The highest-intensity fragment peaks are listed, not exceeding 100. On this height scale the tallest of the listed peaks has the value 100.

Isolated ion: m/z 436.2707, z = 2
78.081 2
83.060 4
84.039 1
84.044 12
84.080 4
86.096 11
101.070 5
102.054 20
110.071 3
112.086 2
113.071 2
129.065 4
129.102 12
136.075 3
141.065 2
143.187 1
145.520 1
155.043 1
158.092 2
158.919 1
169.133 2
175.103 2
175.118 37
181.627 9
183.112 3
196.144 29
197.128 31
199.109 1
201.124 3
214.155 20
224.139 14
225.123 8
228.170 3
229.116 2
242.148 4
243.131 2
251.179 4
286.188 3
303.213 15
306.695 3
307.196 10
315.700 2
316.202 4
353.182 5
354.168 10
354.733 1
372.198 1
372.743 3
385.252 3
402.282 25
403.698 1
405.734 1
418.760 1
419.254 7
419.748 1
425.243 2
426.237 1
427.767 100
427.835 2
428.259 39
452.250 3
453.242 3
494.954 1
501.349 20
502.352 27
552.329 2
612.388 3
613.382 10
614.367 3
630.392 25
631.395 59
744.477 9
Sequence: QLEVVKR 0.99
Calculated monoisotopic mass: 870.5287 Da
Explained intensity: 39%
Protein match: DEAD-box ATP-dependent RNA helicase 35 (RH35, Q9LU46)
Precursor neutral mass: 870.527 Da
Order not fixed by the main ion series: Q1-L2
Peak labels: [(175.12, "y1"), (402.28, "y3"), (630.39, "y5"), (501.35, "y4"), (102.05, "immonium E"), (214.16, "a2"), (303.21, "y2"), (224.14, "b2-H2O"), (84.04, "immonium E-H2O"), (86.10, "immonium L/I"), (354.17, "b3-NH3"), (225.12, "b2-NH3"), (101.07, "a1"), (353.18, "b3-H2O"), (251.18, "y4^2"), (84.08, "immonium K-NH3"), (242.15, "b2"), (286.19, "y2-NH3"), (385.25, "y3-NH3"), (612.39, "y5-H2O"), (228.17, "internal-VK"), (452.25, "b4-H2O"), (201.12, "internal-EV-CO"), (306.70, "y5-H2O^2"), (229.12, "internal-EV"), (112.09, "immonium R-NH3"), (315.70, "y5^2"), (158.09, "y1-NH3")]

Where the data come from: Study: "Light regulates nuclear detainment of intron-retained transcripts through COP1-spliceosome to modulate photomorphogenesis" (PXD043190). Source organism: Arabidopsis thaliana. Conditions of this sample: genotype: DCS2 overexpression (YFP tag); treatment: immunoprecipitation bait DCS2 (YFP tag). The peptides come from proteins digested with trypsin. These are HCD spectra acquired on Orbitrap Fusion.